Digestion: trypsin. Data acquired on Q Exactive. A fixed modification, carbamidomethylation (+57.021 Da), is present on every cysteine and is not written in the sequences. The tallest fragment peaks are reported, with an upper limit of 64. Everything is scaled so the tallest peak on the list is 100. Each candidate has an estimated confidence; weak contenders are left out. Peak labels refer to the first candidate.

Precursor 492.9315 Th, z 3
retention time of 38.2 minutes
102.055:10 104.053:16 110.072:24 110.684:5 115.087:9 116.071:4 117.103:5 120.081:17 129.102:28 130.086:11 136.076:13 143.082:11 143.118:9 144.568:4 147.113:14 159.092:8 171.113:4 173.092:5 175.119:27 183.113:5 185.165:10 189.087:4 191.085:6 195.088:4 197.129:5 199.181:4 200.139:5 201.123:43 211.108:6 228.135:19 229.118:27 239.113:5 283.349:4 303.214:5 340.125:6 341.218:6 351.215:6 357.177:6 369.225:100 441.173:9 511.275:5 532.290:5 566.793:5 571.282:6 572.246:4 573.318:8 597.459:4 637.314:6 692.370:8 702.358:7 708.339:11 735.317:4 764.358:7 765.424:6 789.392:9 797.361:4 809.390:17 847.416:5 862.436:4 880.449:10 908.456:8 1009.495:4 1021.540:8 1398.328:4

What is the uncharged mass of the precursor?
The calculation (m/z − 1.00728) × 3 returns 1475.773 Da.

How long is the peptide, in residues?
It has 13 residues.

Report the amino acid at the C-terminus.
R = arginine.

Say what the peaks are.
175.12: y1+ +R
369.23: y3+ +PP
571.28: y5+ +SD
708.34: y6+ +H
809.39: y7+ +T
908.46: y8+ +V
1021.54: y9+ +L
511.28: y9++
229.12: b2+ +VE
351.22: y3-H2O+
566.79: y10-NH3++
211.11: b2-H2O+
201.12: a2+
200.14: internal-VQ-CO
228.14: internal-VQ
239.11: internal-TH
340.13: internal-HSD
341.22: internal-VQL
357.18: internal-EVQ
441.17: internal-THSD
102.06: Imm-E
110.07: Imm-H

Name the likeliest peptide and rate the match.
#1 VEVQLVTHSDPPR (almost certain, 99%)

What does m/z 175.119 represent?
The annotation at m/z 175.119 is y1+, which stands for the last residue (R), charge 1+.